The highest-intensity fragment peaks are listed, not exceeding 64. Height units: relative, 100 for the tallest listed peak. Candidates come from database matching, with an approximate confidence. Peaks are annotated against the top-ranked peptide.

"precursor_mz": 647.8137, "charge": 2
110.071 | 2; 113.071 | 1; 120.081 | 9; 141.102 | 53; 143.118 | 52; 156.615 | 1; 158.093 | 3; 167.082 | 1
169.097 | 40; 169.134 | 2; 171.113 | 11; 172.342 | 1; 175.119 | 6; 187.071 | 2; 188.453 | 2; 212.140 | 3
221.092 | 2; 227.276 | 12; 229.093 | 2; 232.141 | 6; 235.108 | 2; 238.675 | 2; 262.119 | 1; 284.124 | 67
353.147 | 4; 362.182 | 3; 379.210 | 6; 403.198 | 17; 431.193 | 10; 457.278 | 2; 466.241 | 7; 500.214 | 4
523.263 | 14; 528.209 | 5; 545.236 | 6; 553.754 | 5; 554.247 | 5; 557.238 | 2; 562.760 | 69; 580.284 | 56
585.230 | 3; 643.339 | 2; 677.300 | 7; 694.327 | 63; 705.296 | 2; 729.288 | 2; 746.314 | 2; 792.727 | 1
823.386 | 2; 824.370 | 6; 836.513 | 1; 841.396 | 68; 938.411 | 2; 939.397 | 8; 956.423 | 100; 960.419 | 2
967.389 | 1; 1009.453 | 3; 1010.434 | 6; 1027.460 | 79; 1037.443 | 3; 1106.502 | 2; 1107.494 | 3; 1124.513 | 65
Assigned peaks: 120.081 imm. F | 141.102 PA-CO internal | 143.118 a2 | 158.093 y1-NH3 | 169.097 PA internal | 171.113 b2 | 175.119 y1 | 187.071 AD internal | 229.093 NGG internal | 232.141 y2 | 235.108 SF internal | 262.119 FN internal | 284.124 PAD internal | 362.182 y3-NH3 | 379.210 y3 | 431.193 PADF internal | 466.241 y4 | 523.263 y5 | 545.236 PADFN internal | 553.754 y11-H2O++ | 554.247 y11-NH3++ | 562.760 y11++ | 580.284 y6 | 677.300 y7-NH3 | 694.327 y7 | 823.386 y8-H2O | 824.370 y8-NH3 | 841.396 y8 | 938.411 y9-H2O | 939.397 y9-NH3 | 956.423 y9 | 1009.453 y10-H2O | 1010.434 y10-NH3 | 1027.460 y10 | 1106.502 y11-H2O | 1107.494 y11-NH3 | 1124.513 y11
Shortlist:
- AVPADFNGGSFGR [0.99]
PTMs: none
Chemical formula: C57H83N17O18
Calculated mass: 1293.6102 Da
Share of listed intensity explained: 91%
Bond coverage: 11 of 12
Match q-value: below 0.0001
Neutral mass: 1293.613 Da
Residues the ladder does not order: A1-V2

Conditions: Protease: trypsin. The data were collected using HCD fragmentation.